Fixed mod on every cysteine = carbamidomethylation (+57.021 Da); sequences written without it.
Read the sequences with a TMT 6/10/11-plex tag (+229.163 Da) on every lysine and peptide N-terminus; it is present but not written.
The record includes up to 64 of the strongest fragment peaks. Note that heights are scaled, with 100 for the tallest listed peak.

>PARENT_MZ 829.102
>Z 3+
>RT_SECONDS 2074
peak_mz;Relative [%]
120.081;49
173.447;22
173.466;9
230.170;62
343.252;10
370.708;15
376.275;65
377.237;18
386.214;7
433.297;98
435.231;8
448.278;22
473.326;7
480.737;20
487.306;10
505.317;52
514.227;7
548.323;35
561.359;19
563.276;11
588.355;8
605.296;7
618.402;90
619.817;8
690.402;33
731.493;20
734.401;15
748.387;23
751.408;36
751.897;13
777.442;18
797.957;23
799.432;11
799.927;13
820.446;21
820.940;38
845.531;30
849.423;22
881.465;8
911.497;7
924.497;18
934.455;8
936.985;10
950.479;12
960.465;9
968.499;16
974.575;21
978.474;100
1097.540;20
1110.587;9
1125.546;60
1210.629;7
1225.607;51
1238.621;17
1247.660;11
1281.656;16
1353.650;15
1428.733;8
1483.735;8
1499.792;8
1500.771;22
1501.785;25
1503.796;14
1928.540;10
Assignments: 376.275 -> y1 +K, 505.317 -> y2 +E, 618.402 -> y3 +L, 731.493 -> y4 +I, 845.531 -> y5 +N, 974.575 -> y6 +E, 1247.660 -> y9 +DSA, 343.252 -> b1 +L, 588.355 -> b4 +TSG, 748.387 -> b5 +C, 849.423 -> b6 +T, 978.474 -> b7 +E, 1125.546 -> b8 +F, 1238.621 -> b9 +I, 1353.650 -> b10 +D, 487.306 -> y2-18, 960.465 -> b7-18, 950.479 -> a7, 120.081 -> F immonium, 230.170 -> cleaved tag
Assignment: LTSGCTEFIDSAENILEK (near certain, 99%)
Modifications: only the fixed ones
Share of listed intensity explained: 46%
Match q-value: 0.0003
Neutral mass: 2484.284 Da
Apparently also in the isolation window: FALESFWDGK/2 at m/z 829.45, with 433.297 -> y2, 448.278 -> b2, 548.323 -> y3, 561.359 -> b3, 690.402 -> b4, 734.401 -> y4, 881.465 -> y5, 924.497 -> b6, 968.499 -> y6, 1097.540 -> y7, 1110.587 -> b7, 1210.629 -> y8, 1225.607 -> b8

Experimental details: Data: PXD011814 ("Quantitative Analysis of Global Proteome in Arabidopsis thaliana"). The sample material stems from Arabidopsis thaliana. Digest: trypsin. Recorded with HCD fragmentation (instrument: Q Exactive).